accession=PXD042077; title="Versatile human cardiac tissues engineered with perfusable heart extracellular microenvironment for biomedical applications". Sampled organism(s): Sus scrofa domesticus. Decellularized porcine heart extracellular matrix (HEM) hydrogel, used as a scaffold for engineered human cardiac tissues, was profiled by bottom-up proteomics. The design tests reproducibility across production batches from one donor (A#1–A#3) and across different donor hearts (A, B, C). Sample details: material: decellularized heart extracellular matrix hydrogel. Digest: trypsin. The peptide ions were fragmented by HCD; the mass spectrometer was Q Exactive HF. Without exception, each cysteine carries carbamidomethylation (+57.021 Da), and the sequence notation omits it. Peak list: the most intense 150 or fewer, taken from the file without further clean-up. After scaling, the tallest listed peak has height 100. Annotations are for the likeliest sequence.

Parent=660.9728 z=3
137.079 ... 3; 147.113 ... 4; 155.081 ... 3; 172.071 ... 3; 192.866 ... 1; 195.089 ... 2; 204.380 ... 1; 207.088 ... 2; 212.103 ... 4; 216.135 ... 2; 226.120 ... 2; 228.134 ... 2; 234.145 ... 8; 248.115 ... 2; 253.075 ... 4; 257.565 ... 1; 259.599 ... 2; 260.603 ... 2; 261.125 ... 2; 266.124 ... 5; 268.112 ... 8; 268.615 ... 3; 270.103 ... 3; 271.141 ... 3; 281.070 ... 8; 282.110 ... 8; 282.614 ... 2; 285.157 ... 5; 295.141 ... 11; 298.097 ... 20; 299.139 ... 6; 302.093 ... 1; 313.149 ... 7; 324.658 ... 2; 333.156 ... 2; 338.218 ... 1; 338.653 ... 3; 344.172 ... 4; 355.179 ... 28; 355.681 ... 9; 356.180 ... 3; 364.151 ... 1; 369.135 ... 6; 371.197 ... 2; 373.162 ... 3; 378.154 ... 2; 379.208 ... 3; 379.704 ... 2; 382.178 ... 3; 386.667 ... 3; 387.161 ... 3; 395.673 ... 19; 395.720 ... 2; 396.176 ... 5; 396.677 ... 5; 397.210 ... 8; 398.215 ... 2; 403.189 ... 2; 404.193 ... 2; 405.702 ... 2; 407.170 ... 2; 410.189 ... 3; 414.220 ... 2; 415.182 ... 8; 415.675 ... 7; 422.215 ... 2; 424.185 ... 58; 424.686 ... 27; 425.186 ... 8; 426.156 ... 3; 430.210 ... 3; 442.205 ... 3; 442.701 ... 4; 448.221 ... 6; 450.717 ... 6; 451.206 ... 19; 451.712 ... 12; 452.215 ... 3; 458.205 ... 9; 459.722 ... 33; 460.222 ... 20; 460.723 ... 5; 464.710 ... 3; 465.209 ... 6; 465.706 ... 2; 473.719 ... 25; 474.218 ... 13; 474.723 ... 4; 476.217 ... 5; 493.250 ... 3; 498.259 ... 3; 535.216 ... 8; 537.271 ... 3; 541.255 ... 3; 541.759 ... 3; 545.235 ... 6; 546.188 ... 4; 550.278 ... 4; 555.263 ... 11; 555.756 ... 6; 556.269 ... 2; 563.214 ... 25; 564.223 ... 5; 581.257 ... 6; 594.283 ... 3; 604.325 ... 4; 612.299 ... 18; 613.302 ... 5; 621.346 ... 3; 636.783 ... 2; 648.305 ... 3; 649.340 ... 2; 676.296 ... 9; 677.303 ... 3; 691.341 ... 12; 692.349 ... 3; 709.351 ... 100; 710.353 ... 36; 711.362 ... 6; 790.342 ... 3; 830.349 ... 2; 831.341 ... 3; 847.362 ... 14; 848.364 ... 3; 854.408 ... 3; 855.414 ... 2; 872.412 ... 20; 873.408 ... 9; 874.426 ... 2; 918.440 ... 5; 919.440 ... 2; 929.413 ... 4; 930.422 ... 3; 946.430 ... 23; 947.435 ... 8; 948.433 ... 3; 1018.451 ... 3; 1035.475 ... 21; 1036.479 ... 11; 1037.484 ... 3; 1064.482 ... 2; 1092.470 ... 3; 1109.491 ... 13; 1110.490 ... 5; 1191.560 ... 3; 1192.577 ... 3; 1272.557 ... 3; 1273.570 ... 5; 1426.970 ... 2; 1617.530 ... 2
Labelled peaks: 147.113 [y1], 234.145 [y2], 397.210 [y3], 498.259 [y4], 612.299 [y6], 709.351 [y7], 355.179 [y7 2+], 872.412 [y8], 1035.475 [y9], 1191.560 [y11], 298.097 [b2], 369.135 [b3], 426.156 [b4], 563.214 [b5], 282.110 [b5 2+], 676.296 [b6], 338.653 [b6 2+], 790.342 [b7], 395.673 [b7 2+], 847.362 [b8], 424.185 [b8 2+], 946.430 [b9], 473.719 [b9 2+], 1109.491 [b10], 1272.557 [b11], 636.783 [b11 2+], 216.135 [y2-H2O], 537.271 [y5-H2O], 594.283 [y6-H2O], 691.341 [y7-H2O], 854.408 [y8-H2O], 1018.451 [y9-NH3], 386.667 [b7-H2O 2+], 387.161 [b7-NH3 2+], 415.182 [b8-H2O 2+], 415.675 [b8-NH3 2+], 464.710 [b9-H2O 2+], 465.209 [b9-NH3 2+], 1092.470 [b10-NH3], 270.103 [a2], 535.216 [a5], 648.305 [a6], 918.440 [a9], 155.081 [int PG], 172.071 [int NG], 195.089 [int GH], 212.103 [int PGG], 228.134 [int LN], 261.125 [int YP], 266.124 [int HAG], 271.141 [int NGV], 285.157 [int LNG], 313.149 [int PGGT], 379.208 [int AGHL], 422.215 [int GHLN], 476.217 [int PGGTY], 282.614 [b5 2+ isotope], 355.681 [y7 2+ isotope], 356.180 [y7 2+ 2nd isotope], 396.176 [b7 2+ isotope], 396.677 [b7 2+ 2nd isotope], 398.215 [y3 isotope], 424.686 [b8 2+ isotope], 425.186 [b8 2+ 2nd isotope], 465.706 [b9-NH3 2+ isotope], 474.218 [b9 2+ isotope], 474.723 [b9 2+ 2nd isotope], 564.223 [b5 isotope], 613.302 [y6 isotope], 677.303 [b6 isotope], 692.349 [y7-H2O isotope], 710.353 [y7 isotope], 711.362 [y7 2nd isotope], 848.364 [b8 isotope], 855.414 [y8-H2O isotope], 873.408 [y8 isotope], 919.440 [a9 isotope], 947.435 [b9 isotope], 948.433 [b9 2nd isotope], 1036.479 [y9 isotope], 1037.484 [y9 2nd isotope], 1110.490 [b10 isotope], 1273.570 [b11 isotope]
Possible identities:
1) CHAGHLNGVYYPGGTYSK (prob. 99%)
Chemical formula: C88H125N25O26S
Error: +0.9 ppm
Explained intensity: 72%
Bond coverage: 15 of 17
Protein: Fibrinogen gamma chain (FGG, A0A8D1JIK3)
Residues: 366-383
Organism: Sus scrofa